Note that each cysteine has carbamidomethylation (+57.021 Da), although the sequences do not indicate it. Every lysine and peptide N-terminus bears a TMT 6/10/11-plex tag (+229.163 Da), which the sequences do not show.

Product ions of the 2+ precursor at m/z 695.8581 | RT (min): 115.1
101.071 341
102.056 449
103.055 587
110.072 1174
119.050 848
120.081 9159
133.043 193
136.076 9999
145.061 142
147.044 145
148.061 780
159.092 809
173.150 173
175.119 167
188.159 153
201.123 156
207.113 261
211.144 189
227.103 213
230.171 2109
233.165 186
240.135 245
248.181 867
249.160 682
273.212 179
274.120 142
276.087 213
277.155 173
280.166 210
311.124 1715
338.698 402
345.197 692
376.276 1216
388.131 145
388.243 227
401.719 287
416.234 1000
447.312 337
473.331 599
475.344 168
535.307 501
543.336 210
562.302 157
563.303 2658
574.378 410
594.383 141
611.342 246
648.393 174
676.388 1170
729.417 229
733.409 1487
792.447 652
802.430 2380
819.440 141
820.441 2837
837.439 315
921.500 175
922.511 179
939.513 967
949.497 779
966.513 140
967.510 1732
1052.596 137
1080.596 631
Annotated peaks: 148.061 is y1 +E, 311.124 is y2 +Y, 345.197 is b1 +D, 416.234 is b2 +A, 563.303 is b3 +F, 676.388 is b4 +L, 733.409 is b5 +G, 820.441 is b6 +S, 967.510 is b7 +F, 1080.596 is b8 +L, 802.430 is b6-H2O, 949.497 is b7-H2O, 388.243 is a2, 535.307 is a3, 648.393 is a4, 792.447 is a6, 939.513 is a7, 1052.596 is a8, 145.061 is internal GS, 249.160 is internal LY-CO, 277.155 is internal LY, 102.056 is immonium E, 120.081 is immonium F, 136.076 is immonium Y, 230.171 is cleaved tag
Hits: {"DAFLGSFLYE": "99%"}
Chemical formula: C64[13C]4H96N11[15N]O19
Monoisotopic mass: 1389.7019 Da
Share of listed intensity explained: 77%
Cleavages seen: 9 of 9
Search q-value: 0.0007
Protein match: Albumin (ALB, P02769)
Residues: 347-356
Taxon: Bos taurus
Observed mass: 1389.702 Da
Stretches of unproven order: none

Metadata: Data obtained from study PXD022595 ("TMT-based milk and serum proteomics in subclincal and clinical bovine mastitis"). Biological source: Bos taurus. BCA protein assay; 35 µg protein reduced (DTT), alkylated (IAA), acetone-precipitated, trypsin-digested; TMT sixplex labelling with pooled internal standard; DDA LC-MS/MS on Q Exactive. Sample details: material: serum. Digestion of the proteins employed trypsin. Measurements were performed with Q Exactive as the instrument.